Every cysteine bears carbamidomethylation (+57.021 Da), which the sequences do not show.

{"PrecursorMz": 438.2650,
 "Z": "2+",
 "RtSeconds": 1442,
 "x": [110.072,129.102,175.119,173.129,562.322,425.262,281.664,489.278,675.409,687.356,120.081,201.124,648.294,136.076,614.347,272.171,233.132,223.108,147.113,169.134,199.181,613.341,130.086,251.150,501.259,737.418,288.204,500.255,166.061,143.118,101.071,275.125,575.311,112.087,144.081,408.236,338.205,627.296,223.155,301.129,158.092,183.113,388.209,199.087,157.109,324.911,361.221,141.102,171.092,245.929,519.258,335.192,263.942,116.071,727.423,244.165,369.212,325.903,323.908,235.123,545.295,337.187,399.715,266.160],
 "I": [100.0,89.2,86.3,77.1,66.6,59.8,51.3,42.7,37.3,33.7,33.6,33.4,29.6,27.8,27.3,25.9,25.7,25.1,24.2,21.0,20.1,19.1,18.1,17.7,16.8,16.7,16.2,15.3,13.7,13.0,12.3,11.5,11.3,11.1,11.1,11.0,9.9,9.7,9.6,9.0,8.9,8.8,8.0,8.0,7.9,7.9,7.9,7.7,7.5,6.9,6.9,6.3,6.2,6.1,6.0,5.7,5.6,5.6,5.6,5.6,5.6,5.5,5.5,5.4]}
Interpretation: SLIHHIR - high
Modifications: none; Formula: C39H66N14O9; Precursor error: +2.0 ppm; Explained intensity: 47%; Bonds covered: 5 of 6; Source protein: Bombesin receptor-activated protein C6orf89 (C6orf89, Q6UWU4); Protein positions: 99-105; Order not fixed by the main ion series: S1-L2
Explained peaks:
110.07  imm H
112.09  imm R-NH3
157.11  y1-H2O
158.09  y1-NH3
173.13  a2
175.12  y1
183.11  b2-H2O
201.12  b2
223.16  internal-IH-CO
251.15  internal-IH
275.13  internal-HH
281.66  y4++
288.20  y2
338.21  y5++
388.21  internal-IHH
408.24  y3-NH3
425.26  y3
545.30  y4-NH3
562.32  y4
675.41  y5

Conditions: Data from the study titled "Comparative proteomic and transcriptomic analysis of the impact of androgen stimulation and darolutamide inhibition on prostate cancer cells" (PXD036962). Sampled organism(s): Homo sapiens. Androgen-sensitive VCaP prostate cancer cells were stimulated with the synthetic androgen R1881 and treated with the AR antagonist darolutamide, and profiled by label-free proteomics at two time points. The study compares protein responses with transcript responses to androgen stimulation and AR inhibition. Sample conditions: strain: VCaP; material: prostate cancer cell line. Cleavage enzyme: trypsin. Instrument used: Q Exactive Plus. Fragmentation used: HCD.